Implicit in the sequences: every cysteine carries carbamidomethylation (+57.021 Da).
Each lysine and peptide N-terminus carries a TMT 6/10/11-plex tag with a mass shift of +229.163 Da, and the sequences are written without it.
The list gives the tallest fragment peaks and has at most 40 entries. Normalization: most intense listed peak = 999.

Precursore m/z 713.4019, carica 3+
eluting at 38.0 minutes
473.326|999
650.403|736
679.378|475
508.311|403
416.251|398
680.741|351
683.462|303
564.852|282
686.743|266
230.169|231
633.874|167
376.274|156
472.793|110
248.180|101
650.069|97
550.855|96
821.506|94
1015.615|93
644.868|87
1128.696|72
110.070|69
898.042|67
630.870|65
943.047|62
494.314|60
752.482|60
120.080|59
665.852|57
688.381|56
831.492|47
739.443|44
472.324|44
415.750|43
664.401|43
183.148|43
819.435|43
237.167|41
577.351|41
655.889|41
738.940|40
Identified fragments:
- y1 +K, 376.274
- y2 +P, 473.326
- y2^2, 237.167
- y4 +PL, 683.462
- b3 +EKD, 831.492
- b3^2, 416.251
- b4^2 +L, 472.793
- b5 +A, 1015.615
- b5^2, 508.311
- b6 +L, 1128.696
- b6^2, 564.852
- b7^2 +C, 644.868
- y5-H3PO4, 752.482
- b8-H3PO4^2, 679.378
- parent-H3PO4^3, 680.741
- cleaved tag, 230.169
Best hit: EKDLALCS(+79.97)PLPK
Assignment confidence: confident, 99%
Lower-ranked matches: -
PTMs: phosphorylation on S8 | Theoretical neutral mass: 2137.1827 Da | Precursor mass error: +0.6 ppm | Cleavages seen: 8 of 11 | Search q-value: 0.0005 | Species: Danio rerio | Observed mass: 2137.184 Da

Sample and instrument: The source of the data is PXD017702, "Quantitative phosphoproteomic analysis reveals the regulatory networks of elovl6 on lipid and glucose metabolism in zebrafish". Species sampled: Danio rerio. The study asks how loss of the fatty acid elongase elovl6 rewires lipid and glucose metabolism in zebrafish liver. Livers of wild-type and elovl6 knockout fish (three fish pooled per sample, three samples per genotype) were analysed by transcriptomics, TMT proteomics and TMT phosphoproteomics. These runs are high-pH fractions of one TMT-labelled, phosphopeptide-enriched pool holding both genotypes. Sample conditions: material: liver; extract: IMAC phosphopeptide enrichment; tmt mix: wild type and elovl6 knockout livers. Protease used: trypsin. Acquired on Q Exactive Plus with HCD.